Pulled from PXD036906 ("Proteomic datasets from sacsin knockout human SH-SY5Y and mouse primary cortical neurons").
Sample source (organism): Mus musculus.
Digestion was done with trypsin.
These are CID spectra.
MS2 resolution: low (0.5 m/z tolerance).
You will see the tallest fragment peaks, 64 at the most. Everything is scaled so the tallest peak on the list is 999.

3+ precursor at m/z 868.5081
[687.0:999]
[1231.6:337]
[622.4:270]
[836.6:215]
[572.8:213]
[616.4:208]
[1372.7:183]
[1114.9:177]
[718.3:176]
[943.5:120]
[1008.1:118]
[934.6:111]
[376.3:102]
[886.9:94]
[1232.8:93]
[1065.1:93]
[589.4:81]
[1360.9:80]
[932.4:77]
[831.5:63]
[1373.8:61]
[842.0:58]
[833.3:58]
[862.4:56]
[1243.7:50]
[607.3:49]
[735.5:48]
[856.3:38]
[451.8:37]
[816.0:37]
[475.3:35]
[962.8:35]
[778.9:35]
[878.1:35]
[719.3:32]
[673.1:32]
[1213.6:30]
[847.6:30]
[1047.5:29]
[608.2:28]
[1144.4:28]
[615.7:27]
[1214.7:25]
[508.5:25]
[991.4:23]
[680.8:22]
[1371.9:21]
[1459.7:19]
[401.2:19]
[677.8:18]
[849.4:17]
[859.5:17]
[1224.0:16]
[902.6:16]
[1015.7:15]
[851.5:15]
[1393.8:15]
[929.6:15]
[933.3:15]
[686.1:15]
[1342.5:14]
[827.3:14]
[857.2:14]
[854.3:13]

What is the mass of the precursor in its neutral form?
2602.502 Da, found by subtracting 1.00728 from the m/z and multiplying the difference by 3.

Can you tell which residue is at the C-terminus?
Lysine, symbol K.

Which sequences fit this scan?
(tmt)-K(tmt)TITLEVEPSDTIENVK(tmt) [very high, 99%]

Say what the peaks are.
y(1)+ (376.3) | b(4)++ (451.8) | y(2)+ (475.3) | b(5)++ (508.5) | b(6)++ (572.8) | y(3)+ (589.4) | y(9)-H2O++ (607.3) | y(9)++ (616.4) | b(7)++ (622.4) | y(10)++ (680.8) | b(8)++ (687.0) | y(4)+ (718.3) | y(4)+ isotope (719.3) | b(9)++ (735.5) | b(10)++ (778.9) | y(5)+ (831.5) | b(11)++ (836.6) | b(12)-H2O++ (878.1) | b(12)++ (886.9) | y(6)+ (932.4) | y(6)+ isotope (933.3) | b(13)-H2O++ (934.6) | b(13)++ (943.5) | b(14)++ (1008.1) | y(7)+ (1047.5) | b(15)++ (1065.1) | b(16)++ (1114.9) | y(9)-H2O+ (1213.6) | y(9)-H2O+ isotope (1214.7) | y(9)+ (1231.6) | y(9)+ isotope (1232.8) | b(7)+ (1243.7) | b(8)+ (1372.7) | b(8)+ isotope (1373.8) | y(11)+ (1459.7)

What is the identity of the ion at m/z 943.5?
That peak, m/z 943.5, is b(13)++: the first 13 residues (KTITLEVEPSDTI), charge 2+.

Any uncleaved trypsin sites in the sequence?
Yes, 1: after K1.